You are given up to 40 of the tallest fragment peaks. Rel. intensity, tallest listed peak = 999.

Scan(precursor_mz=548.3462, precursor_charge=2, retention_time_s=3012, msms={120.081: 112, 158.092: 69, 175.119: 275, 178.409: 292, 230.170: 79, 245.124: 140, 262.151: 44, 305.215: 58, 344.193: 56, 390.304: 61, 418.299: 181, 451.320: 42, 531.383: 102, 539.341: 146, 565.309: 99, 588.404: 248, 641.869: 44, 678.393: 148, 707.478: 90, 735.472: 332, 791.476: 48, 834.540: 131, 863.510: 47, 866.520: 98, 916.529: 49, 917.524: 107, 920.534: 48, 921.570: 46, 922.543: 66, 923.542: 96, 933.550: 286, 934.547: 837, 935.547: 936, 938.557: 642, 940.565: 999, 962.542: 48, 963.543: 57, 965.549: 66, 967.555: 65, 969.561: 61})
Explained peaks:
  175.119 y1 +R
  262.151 y2 +S
  565.309 y5 +GFV
  678.393 y6 +I
  418.299 b1 +[+304.2071]-L
  531.383 b2 +I
  588.404 b3 +G
  735.472 b4 +F
  834.540 b5 +V
  921.570 b6 +S
  158.092 y1-NH3
  245.124 y2-NH3
  344.193 y3-NH3
  390.304 a1
  707.478 a4
  539.341 precursor-H2O++
  120.081 Imm-F
  305.215 intact tag
Peptide candidates:
1. [+304.2071]-LIGFVSR (99%)
Chemical formula: C45[13C]7H87N11[15N]2O12
Precursor error: +0.5 ppm
Share of listed intensity explained: 32%
Bond coverage: 6 of 6
Protein match: Biliverdin reductase A (BLVRA, P53004)
Residues: 39-45
Precursor neutral mass: 1094.678 Da
Peptide ends: one end was not made by the enzyme

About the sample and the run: The sample was sourced from Homo sapiens. The peptides come from proteins digested with trypsin. The instrument in this experiment was Orbitrap Fusion Lumos; ions were fragmented by HCD.